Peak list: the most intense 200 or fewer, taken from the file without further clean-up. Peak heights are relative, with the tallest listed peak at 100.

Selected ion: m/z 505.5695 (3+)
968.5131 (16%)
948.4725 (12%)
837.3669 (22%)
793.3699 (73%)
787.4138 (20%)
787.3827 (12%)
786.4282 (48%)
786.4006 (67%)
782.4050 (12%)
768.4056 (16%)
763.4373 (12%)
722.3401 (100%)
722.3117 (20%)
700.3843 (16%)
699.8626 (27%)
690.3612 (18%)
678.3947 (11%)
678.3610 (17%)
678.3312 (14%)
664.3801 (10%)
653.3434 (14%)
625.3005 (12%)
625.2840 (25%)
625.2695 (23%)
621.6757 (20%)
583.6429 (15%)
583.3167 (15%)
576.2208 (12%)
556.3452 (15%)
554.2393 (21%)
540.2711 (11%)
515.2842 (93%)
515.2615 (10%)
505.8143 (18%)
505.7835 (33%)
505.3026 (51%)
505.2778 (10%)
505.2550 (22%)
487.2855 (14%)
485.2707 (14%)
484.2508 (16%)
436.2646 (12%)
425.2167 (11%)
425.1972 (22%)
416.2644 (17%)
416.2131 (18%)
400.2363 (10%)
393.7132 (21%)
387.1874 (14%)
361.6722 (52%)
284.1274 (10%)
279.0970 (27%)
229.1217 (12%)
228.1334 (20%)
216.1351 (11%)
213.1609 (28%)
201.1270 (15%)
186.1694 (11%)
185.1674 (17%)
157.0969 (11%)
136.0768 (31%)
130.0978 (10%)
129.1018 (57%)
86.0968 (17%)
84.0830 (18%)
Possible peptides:
- KTDAVYDPAEYDK | 0.99
Matched intensity: 37%
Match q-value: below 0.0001
Protein match: Alpha-aminoadipic semialdehyde synthase, mitochondrial (AASS, Q9UDR5)
Position in protein: 274-286
Residues whose order the peaks leave open: K1-A4, Y11-K13
Peak labels: y1-H2O at 129.1018, immonium Y at 136.0768, y6++ at 361.6722, internal TDAV at 387.1874, b4 at 416.2131, y3 at 425.1972, a5 at 487.2855, b5 at 515.2842, y4 at 554.2393, y5 at 625.2840, y6 at 722.3401, b7 at 793.3699, y7 at 837.3669

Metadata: The specimen is from Homo sapiens. Experimental condition: material: induced pluripotent stem cells; strain: 32R1-P32. Enzymatic digestion was performed using trypsin. Run on TripleTOF 5600.